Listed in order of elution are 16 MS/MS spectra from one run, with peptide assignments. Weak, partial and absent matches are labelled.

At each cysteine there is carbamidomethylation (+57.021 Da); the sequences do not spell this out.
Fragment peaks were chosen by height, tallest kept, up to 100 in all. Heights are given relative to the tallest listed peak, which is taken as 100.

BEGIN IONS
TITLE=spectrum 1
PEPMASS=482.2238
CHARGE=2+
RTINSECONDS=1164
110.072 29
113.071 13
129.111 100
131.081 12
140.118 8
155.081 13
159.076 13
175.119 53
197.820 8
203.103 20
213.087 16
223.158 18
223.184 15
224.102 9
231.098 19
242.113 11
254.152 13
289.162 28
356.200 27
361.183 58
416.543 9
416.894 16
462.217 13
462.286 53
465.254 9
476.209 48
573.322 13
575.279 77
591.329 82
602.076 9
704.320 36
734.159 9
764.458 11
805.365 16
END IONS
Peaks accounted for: y1 (175.12), y3 (361.18), y4 (476.21), y5 (575.28), y6 (704.32), y7 (805.37), b2 (159.08), b3-H2O (242.11), a2 (131.08)
Candidate: ASTEVDGER - secure, 99%

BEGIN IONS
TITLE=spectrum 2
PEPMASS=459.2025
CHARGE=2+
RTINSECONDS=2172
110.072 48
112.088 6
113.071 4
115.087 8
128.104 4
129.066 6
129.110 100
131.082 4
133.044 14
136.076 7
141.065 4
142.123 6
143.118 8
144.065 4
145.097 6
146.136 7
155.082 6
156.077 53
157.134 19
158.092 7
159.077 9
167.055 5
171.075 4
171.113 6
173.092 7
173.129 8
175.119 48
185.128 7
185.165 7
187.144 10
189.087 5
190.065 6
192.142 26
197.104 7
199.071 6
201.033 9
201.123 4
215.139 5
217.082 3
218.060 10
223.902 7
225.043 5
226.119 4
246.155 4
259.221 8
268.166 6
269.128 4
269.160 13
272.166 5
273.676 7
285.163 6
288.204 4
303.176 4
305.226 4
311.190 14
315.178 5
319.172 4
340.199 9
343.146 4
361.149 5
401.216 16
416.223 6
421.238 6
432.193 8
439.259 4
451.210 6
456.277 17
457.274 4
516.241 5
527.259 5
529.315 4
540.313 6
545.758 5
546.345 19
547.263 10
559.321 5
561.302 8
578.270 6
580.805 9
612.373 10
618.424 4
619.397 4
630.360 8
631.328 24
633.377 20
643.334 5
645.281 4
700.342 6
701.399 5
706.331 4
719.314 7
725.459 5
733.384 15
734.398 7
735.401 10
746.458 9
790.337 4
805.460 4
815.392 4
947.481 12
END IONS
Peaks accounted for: y1 (156.08), y2 (269.16), y3 (340.20), y4 (439.26), y5 (540.31), y6 (700.34), b2 (218.06), a2 (190.07), imm(H) (110.07), imm(C(cam)) (133.04)
Candidate: GCCTVALH - probable, 90%

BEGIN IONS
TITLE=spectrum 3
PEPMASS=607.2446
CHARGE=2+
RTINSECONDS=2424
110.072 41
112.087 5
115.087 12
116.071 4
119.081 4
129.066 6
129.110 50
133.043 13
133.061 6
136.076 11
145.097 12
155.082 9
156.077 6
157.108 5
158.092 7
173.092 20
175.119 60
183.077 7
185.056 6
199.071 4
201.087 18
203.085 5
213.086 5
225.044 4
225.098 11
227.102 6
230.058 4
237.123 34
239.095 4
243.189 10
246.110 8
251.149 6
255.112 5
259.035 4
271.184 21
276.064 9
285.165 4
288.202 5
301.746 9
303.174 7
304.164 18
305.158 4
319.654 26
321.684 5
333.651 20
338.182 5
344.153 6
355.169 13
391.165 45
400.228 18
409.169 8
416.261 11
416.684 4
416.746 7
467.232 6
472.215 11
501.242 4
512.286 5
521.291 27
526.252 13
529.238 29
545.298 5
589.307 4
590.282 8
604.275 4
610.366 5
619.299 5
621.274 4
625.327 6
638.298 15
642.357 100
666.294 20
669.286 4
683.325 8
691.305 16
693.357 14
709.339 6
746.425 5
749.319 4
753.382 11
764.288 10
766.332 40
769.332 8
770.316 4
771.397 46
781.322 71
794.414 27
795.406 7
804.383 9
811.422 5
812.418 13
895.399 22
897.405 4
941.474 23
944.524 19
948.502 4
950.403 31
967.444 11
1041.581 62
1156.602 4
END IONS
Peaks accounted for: y1 (175.12), y2 (304.16), y3 (467.23), y5 (669.29), y6 (766.33), b2 (173.09), y1-H2O (157.11), y1-NH3 (158.09), y6-NH3 (749.32), b2-H2O (155.08), a2 (145.10), imm(R-NH3) (112.09), imm(C(cam)) (133.04), imm(Y) (136.08)
Candidate: TACDPSDYER - probable, 85%

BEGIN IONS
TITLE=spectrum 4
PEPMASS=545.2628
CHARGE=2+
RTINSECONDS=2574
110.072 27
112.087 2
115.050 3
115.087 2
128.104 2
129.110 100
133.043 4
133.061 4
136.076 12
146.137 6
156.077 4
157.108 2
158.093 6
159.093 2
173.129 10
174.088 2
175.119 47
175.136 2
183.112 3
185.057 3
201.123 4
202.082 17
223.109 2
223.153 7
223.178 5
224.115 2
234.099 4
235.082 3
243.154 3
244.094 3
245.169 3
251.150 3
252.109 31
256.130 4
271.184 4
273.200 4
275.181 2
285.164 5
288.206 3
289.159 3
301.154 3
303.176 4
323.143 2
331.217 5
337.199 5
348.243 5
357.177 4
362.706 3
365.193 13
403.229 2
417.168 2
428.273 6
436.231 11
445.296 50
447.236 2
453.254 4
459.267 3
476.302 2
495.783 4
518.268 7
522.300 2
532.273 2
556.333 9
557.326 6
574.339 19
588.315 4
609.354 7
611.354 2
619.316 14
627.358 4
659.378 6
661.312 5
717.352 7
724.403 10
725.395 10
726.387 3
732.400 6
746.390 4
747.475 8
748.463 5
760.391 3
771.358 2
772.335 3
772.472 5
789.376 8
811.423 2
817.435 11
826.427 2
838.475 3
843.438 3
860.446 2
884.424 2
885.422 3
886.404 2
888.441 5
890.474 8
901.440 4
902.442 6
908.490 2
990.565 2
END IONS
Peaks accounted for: y1 (175.12), y3 (403.23), y4 (532.27), y5 (661.31), y6 (789.38), y7 (888.44), b2 (202.08), b3 (301.15), y1-H2O (157.11), y1-NH3 (158.09), y6-H2O (771.36), b2-NH3 (185.06), a2 (174.09), imm(R-NH3) (112.09)
Candidate: SNVQEELDR - secure, 99%

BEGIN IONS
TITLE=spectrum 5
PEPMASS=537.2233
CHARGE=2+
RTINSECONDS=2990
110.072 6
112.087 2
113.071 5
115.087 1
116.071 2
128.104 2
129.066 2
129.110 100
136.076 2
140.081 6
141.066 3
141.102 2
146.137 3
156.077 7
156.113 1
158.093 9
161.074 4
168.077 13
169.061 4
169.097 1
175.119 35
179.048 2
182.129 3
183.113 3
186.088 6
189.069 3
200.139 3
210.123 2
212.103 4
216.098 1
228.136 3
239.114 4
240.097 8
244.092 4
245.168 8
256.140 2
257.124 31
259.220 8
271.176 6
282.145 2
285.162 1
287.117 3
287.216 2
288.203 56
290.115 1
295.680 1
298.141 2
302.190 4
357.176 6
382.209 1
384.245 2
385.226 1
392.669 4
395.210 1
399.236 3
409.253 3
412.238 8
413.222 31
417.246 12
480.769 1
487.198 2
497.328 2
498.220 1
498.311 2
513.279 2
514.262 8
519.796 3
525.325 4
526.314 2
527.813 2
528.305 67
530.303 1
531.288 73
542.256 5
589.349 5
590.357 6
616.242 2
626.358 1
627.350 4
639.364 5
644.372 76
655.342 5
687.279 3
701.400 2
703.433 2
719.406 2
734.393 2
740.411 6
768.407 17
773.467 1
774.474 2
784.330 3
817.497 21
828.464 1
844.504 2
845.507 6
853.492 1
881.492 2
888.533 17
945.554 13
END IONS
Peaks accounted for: y1 (156.08), y2 (287.12), y4 (487.20), y5 (616.24), y6 (687.28), y7 (784.33), y7 2+ (392.67), b2 (189.07), b3 (290.12), a2 (161.07), imm(H) (110.07)
Candidate: GMTPAEAEMH - favoured, 70%

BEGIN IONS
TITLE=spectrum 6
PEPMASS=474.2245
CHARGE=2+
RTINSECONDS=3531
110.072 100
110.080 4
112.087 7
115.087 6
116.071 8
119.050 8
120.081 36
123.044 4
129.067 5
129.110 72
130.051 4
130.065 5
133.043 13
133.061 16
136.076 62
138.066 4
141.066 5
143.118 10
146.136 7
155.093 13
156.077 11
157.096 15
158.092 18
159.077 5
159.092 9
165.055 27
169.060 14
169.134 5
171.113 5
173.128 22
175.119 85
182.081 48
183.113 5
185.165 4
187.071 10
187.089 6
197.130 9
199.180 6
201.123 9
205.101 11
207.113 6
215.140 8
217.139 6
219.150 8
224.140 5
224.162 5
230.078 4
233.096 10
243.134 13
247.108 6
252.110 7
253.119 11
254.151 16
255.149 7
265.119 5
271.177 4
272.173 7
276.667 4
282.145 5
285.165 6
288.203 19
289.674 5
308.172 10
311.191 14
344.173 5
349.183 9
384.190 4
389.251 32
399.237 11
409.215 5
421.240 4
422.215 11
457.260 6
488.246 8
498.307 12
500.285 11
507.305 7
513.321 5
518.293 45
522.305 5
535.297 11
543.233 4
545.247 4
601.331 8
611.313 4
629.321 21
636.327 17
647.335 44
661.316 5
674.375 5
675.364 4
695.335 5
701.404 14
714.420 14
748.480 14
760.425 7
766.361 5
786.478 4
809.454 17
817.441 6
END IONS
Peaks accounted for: y1 (182.08), y2 (253.12), b2 (171.11), b3 (308.17), b4 (422.22), b5 (535.30), b6 (695.34), b7 (766.36), a2 (143.12), a5 (507.31), imm(H) (110.07), imm(C(cam)) (133.04), imm(Y) (136.08)
Candidate: GLHNLCAY - favoured, 70%

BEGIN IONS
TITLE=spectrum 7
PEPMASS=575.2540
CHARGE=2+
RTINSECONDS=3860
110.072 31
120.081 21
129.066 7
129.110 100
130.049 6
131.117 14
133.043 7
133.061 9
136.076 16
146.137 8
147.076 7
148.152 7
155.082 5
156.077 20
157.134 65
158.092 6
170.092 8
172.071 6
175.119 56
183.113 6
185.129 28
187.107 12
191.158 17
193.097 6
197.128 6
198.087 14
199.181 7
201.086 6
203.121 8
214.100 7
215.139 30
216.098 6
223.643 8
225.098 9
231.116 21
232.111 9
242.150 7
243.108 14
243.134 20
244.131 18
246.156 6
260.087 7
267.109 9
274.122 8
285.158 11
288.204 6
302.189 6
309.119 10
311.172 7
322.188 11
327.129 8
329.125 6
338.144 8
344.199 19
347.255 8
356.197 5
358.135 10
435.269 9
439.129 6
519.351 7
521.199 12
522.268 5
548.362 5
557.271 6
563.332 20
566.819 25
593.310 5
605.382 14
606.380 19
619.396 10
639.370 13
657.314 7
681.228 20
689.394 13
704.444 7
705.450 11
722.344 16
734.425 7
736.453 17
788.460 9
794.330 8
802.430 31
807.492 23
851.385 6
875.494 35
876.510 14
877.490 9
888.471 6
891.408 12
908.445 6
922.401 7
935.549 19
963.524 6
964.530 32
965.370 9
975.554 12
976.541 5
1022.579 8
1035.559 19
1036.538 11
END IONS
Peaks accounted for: y1 (156.08), y2 (243.11), y3 (358.14), y4 (521.20), y5 (681.23), y8 (965.37), b2 (185.13), b3 (242.15), b4 (356.20), y2-H2O (225.10), a2 (157.13), imm(H) (110.07), imm(C(cam)) (133.04), imm(Y) (136.08)
Candidate: ALGNICYDSH - secure, 98%

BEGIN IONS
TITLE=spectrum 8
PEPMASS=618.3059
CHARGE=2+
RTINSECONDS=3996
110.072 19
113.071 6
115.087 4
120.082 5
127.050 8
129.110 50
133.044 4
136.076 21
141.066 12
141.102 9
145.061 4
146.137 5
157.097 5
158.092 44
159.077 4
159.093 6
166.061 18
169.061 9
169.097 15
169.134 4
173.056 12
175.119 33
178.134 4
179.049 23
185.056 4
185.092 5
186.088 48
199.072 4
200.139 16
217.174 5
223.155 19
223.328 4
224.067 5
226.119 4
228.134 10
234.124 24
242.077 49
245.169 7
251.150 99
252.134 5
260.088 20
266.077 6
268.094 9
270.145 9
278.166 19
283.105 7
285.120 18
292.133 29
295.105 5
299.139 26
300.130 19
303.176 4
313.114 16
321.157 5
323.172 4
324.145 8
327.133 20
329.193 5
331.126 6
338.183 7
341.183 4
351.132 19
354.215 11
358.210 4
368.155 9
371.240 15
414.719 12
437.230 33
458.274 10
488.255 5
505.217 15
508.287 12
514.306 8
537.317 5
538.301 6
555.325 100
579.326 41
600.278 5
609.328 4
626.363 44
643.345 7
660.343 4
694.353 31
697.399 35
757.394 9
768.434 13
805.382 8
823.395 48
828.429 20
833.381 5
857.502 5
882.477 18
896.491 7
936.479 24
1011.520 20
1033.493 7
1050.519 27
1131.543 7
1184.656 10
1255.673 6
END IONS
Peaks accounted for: y1 (175.12), y2 (338.18), y4 (508.29), y5 (579.33), y6 (694.35), y7 (823.40), y8 (936.48), y9 (1050.52), b2 (186.09), b3 (300.13), y2-NH3 (321.16), y7-H2O (805.38), y9-NH3 (1033.49), b2-NH3 (169.06), b3-NH3 (283.11), a2 (158.09), imm(Y) (136.08)
Candidate: NANIEDAGIYR - secure, 99%

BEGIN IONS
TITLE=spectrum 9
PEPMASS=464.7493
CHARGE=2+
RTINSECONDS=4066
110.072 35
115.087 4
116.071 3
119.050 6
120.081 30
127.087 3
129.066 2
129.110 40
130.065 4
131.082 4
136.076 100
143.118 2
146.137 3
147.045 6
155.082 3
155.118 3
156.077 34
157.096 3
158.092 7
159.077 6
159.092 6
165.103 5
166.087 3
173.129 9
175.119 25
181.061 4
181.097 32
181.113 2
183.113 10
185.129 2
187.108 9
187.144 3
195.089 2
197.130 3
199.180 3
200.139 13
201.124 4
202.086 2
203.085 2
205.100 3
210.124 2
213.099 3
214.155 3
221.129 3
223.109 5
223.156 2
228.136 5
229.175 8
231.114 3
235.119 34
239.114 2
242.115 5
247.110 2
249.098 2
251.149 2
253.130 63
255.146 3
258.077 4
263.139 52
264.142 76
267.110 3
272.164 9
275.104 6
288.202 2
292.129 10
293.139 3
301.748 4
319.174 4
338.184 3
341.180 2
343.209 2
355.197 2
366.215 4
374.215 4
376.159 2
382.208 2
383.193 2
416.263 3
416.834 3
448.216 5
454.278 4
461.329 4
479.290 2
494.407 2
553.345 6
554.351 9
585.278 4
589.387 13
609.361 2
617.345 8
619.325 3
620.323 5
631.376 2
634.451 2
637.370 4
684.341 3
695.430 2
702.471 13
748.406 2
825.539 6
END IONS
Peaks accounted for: y1 (156.08), y2 (253.13), y3 (366.22), y6 (637.37), b2 (292.13), y2-H2O (235.12), y7-NH3 (748.41), y7-H2O 2+ (374.22), b2-NH3 (275.10), imm(H) (110.07), imm(Y) (136.08)
Candidate: YQSALLPH - probable, 95%

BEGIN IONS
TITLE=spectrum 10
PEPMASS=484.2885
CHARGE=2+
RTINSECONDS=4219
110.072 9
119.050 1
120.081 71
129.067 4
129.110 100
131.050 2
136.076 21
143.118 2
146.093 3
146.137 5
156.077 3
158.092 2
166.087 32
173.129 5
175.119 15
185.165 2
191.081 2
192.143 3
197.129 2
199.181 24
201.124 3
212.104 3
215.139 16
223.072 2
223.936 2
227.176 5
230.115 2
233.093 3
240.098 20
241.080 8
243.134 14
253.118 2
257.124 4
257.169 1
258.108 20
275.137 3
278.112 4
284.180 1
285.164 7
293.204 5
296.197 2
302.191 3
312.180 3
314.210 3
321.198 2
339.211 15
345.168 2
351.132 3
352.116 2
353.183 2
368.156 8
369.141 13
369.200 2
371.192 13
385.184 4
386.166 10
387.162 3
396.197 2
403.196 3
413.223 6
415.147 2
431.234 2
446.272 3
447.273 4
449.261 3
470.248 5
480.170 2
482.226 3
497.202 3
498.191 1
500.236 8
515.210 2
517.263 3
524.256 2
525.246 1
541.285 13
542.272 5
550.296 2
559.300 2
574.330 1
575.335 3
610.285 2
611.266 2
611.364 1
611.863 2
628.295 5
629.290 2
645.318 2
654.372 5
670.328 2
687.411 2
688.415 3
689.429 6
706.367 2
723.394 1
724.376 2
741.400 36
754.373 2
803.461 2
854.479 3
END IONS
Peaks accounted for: y1 (175.12), y2 (312.18), y3 (369.20), y4 (470.25), y5 (541.29), y6 (654.37), y7 (741.40), y8 (854.48), b2 (227.18), b3 (314.21), y1-NH3 (158.09), y5-NH3 (524.26), y7-H2O (723.39), y7-NH3 (724.38), b3-H2O (296.20), a2 (199.18), imm(H) (110.07)
Candidate: LISLATGHR - secure, 99%

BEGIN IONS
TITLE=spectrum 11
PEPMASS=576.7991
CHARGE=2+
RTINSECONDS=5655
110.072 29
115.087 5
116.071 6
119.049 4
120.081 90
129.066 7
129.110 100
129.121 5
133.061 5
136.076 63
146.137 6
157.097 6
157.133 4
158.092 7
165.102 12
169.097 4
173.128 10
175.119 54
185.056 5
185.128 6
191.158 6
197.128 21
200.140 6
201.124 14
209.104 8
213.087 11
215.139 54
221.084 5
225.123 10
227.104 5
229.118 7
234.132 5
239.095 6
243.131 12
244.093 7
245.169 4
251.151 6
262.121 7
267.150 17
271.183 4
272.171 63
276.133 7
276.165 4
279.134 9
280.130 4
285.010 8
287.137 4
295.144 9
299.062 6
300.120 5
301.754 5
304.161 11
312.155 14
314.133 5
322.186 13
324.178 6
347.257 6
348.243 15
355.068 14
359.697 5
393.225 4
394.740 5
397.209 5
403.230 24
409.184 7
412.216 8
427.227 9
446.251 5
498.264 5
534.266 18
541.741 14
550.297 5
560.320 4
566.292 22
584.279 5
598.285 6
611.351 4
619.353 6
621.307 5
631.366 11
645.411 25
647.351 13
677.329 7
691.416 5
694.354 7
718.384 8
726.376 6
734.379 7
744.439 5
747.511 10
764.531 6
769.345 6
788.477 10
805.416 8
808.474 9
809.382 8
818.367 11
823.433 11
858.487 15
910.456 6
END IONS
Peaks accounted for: y4 (427.23), y5 (498.26), y6 (611.35), y8 (823.43), y8 2+ (412.22), y9 (910.46), b2 (243.13), y8-H2O (805.42), b2-H2O (225.12), b3-H2O (312.16), a2 (215.14), imm(H) (110.07)
Candidate: ELSPDIAHLAS - favoured, 75%

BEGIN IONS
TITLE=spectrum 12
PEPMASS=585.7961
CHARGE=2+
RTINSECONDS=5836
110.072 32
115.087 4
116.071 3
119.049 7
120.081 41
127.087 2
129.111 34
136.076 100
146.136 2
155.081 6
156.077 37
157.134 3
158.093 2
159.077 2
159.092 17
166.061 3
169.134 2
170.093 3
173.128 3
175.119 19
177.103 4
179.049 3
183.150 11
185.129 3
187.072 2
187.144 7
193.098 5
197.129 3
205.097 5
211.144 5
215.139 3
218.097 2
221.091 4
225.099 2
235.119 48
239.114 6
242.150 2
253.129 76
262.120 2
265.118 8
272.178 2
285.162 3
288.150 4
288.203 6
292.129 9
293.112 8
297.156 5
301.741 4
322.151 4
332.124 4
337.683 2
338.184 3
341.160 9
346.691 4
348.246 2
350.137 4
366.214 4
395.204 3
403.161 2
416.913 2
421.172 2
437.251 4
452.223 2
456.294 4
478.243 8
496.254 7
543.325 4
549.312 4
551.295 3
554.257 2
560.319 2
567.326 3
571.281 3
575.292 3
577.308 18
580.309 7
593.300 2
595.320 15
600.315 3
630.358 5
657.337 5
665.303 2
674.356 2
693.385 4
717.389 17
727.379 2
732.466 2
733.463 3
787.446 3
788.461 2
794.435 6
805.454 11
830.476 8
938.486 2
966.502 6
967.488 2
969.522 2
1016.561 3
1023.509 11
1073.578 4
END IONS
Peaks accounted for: y1 (175.12), y2 (288.20), y4 (580.31), y6 (794.44), y9 (1023.51), b2 (205.10), b3 (262.12), y1-NH3 (158.09), a2 (177.10), imm(F) (120.08), imm(Y) (136.08)
Candidate: FGGDTLYELR - probable, 90%

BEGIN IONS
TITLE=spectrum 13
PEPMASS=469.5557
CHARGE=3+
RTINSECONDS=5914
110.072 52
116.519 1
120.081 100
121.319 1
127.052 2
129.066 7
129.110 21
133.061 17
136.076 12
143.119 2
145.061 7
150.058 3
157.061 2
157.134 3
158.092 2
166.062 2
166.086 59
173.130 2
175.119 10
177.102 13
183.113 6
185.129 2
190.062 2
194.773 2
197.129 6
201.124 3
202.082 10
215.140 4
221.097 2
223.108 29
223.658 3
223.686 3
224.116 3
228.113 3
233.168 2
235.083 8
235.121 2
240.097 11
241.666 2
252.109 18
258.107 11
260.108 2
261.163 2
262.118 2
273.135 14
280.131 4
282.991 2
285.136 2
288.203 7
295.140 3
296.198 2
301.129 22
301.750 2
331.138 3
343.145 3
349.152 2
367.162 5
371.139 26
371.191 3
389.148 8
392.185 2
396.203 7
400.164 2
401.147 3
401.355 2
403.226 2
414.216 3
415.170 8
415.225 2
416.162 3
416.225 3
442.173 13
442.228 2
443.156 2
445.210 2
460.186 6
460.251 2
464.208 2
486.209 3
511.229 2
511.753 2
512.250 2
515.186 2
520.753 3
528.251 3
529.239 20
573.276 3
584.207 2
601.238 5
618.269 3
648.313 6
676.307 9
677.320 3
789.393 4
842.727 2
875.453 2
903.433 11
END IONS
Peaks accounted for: y1 (133.06), y3 (367.16), y5 (618.27), b2 (301.13), b3 (414.22), b4 (529.24), b5 (676.31), b6 (789.39), b7 (903.43), b8 2+ (520.75), y3-H2O (349.15), y4-H2O (486.21), y5-NH3 (601.24), b3-H2O (396.20), b4-H2O (511.23), b8-H2O 2+ (511.75), a2 (273.14), a5 (648.31), int NH-CO (224.12), int NH (252.11), int YLD (392.19), int NHY (415.17), imm(H) (110.07), imm(F) (120.08), imm(Y) (136.08), b8-H2O 2+ M+1 (512.25)
Candidate: HYLDFINHYAN - secure, 99%

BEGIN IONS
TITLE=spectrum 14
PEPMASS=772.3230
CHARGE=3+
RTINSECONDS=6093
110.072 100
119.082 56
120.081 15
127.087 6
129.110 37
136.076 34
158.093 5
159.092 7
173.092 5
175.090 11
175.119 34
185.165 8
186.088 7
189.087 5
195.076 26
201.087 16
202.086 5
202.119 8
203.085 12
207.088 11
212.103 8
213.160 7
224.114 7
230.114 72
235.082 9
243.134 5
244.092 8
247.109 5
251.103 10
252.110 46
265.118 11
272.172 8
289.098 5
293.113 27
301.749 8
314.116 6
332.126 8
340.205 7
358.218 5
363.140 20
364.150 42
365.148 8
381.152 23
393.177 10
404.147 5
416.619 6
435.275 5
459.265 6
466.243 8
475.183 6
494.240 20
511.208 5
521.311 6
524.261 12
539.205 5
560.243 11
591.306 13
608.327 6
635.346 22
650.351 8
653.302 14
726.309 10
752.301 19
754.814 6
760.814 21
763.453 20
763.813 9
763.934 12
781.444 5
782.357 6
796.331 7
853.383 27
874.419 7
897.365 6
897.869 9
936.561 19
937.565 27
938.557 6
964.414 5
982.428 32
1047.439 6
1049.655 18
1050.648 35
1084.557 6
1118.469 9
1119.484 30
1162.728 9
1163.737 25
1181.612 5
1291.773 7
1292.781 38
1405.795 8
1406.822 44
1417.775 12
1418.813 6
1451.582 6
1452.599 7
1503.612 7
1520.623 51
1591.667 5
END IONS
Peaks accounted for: y1 (175.12), y3 (524.26), y4 (653.30), y5 (782.36), y6 (853.38), y7 (982.43), y8 (1119.48), y8 2+ (560.24), y11 (1451.58), y11 2+ (726.31), y12 (1520.62), y12 2+ (760.81), y13 (1591.67), y13 2+ (796.33), y15 2+ (897.37), b2 (230.11), b3 (393.18), y1-NH3 (158.09), y7-H2O (964.41), y12-NH3 (1503.61), y12-NH3 2+ (752.30), b2-H2O (212.10), a2 (202.12), int EAM-H2O (314.12), int EAM (332.13), int YEA (364.15), imm(H) (110.07), imm(Y) (136.08), imm(W) (159.09), y15 2+ M+1 (897.87)
Candidate: TQYEAMAS(-18.01)SNMHEAEEWYR - probable, 85%; alternatively TQYEAMASS(-18.01)NMHEAEEWYR - outside chance, 5%
Positional isomers that this scan does not fully resolve.

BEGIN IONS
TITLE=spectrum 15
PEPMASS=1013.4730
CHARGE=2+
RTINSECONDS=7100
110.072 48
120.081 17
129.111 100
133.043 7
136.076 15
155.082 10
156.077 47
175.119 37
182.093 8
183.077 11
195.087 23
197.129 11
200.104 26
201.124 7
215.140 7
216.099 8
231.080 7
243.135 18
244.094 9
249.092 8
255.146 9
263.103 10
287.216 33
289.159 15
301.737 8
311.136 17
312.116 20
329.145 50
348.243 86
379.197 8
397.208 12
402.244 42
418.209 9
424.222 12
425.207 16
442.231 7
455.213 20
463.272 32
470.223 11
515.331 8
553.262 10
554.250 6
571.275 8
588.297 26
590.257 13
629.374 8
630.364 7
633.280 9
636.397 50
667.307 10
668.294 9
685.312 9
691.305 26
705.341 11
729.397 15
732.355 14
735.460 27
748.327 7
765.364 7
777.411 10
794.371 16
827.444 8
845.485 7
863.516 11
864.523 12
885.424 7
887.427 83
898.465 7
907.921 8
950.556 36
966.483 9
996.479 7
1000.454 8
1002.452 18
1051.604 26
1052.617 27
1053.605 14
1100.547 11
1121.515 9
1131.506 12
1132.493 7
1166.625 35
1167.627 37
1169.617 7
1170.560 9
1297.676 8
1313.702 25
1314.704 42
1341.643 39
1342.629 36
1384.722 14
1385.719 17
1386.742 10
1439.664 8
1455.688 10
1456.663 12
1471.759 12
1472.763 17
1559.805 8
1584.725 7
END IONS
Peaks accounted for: y1 (156.08), y2 (255.15), y3 (418.21), y5 (590.26), y6 (691.31), y8 (887.43), y9 (1002.45), y10 (1131.51), y12 (1341.64), y13 (1455.69), y14 (1584.73), b2 (200.10), b3 (329.15), b4 (442.23), b5 (571.28), b6 (685.31), b2-H2O (182.09), b2-NH3 (183.08), b3-H2O (311.14), b3-NH3 (312.12), b4-H2O (424.22), b4-NH3 (425.21), b5-H2O (553.26), b5-NH3 (554.25), b6-H2O (667.31), b6-NH3 (668.29), b10-H2O (1121.52), int PLED (455.21), int PVTGD (470.22), imm(H) (110.07), imm(Y) (136.08)
Candidate: QAEIENPLEDPVTGDYVH - secure, 99%

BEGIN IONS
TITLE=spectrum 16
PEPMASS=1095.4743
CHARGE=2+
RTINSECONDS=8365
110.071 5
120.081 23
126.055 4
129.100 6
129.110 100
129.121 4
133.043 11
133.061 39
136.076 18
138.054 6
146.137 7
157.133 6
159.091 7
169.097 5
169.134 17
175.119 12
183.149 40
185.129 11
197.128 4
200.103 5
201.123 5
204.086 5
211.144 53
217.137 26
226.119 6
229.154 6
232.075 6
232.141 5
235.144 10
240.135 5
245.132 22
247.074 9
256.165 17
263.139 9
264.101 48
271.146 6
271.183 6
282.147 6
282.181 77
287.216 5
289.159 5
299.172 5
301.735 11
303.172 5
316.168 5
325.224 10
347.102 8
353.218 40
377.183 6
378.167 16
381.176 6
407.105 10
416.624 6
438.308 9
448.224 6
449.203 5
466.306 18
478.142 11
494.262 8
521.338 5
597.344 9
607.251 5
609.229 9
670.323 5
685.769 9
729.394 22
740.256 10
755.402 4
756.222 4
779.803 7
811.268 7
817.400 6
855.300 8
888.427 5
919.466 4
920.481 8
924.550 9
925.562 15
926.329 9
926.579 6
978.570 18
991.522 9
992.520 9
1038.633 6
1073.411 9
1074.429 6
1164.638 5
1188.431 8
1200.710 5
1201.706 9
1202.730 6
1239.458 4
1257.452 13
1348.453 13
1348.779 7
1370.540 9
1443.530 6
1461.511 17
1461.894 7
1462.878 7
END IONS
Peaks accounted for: y1 (133.06), y2 (264.10), y3 (377.18), y4 (448.22), y7 (729.39), b2 (263.14), b3 (378.17), b4 (449.20), b5 (609.23), b7 (855.30), b8 (926.33), b9 (1073.41), b10 (1188.43), b11 (1348.45), y2-NH3 (247.07), b2-H2O (245.13), b12-H2O (1443.53), a2 (235.14), int LAA (256.17), int PLA (282.18), int ALM (316.17), int DAC (347.10), int PLAA (353.22), int CMD (407.11), int DACM (478.14), int PLAALM (597.34), imm(F) (120.08), imm(C(cam)) (133.04), imm(Y) (136.08)
Candidate: VYDACMDAFDCLPLAALMN - secure, 99%

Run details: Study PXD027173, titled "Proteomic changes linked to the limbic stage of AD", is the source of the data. The sample was sourced from Homo sapiens. Experimental condition: material: brain tissue, entorhinal cortex; clinical group: Alzheimer's disease (Braak stage III-IV); extract: NAS-d3 chemical acetylation, unenriched peptides (global proteome and acetylome). Protein digestion was performed with trypsin. Recorded with HCD fragmentation (instrument: Q Exactive HF).